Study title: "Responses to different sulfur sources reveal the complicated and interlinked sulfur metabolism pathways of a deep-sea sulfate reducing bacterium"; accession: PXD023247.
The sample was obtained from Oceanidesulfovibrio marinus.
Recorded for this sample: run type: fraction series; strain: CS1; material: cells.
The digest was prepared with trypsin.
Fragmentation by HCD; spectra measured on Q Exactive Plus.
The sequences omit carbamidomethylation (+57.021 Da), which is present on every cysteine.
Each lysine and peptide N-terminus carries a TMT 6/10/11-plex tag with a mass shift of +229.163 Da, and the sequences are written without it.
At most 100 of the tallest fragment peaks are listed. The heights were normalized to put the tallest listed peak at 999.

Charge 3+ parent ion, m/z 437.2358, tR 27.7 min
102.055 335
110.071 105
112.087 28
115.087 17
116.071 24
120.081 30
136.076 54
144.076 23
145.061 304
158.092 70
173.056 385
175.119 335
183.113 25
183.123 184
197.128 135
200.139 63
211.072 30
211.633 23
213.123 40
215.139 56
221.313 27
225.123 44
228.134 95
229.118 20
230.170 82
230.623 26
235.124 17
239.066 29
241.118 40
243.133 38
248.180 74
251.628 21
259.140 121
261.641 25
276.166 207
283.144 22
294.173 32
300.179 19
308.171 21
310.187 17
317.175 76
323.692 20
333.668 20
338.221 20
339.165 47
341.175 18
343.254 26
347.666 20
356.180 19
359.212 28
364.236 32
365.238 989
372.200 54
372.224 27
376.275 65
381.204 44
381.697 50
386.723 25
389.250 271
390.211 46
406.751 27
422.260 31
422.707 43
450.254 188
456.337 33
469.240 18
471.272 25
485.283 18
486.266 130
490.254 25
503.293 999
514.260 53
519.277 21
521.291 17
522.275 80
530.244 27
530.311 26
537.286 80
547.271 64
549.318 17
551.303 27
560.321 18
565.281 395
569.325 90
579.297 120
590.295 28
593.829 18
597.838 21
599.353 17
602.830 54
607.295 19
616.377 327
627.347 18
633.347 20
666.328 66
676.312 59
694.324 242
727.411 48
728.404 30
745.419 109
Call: DGYELNLTR
Probability: 0.99
Calculated monoisotopic mass: 1308.6877 Da; Mass error: -1.6 ppm; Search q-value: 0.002; Stretches of unproven order: D1-Y3
Assignments: y1 = 175.119 | y2 = 276.166 | y3 = 389.250 | y4 = 503.293 | y5 = 616.377 | y6 = 745.419 | b3 = 565.281 | b4 = 694.324 | y1-NH3 = 158.092 | y2-NH3 = 259.140 | y3-NH3 = 372.224 | y4-H2O = 485.283 | y4-NH3 = 486.266 | y5-NH3 = 599.353 | y5-NH3²⁺ = 300.179 | y6-H2O = 727.411 | b3-H2O = 547.271 | b4-H2O = 676.312 | a3 = 537.286 | a4 = 666.328 | int(LT-H2O) = 197.128 | int(LN-CO) = 200.139 | int(LT) = 215.139 | int(EL-H2O) = 225.123 | int(LN) = 228.134 | int(EL) = 243.133 | immonium E = 102.055 | immonium R-NH3 = 112.087 | immonium Y = 136.076 | cleaved tag = 230.170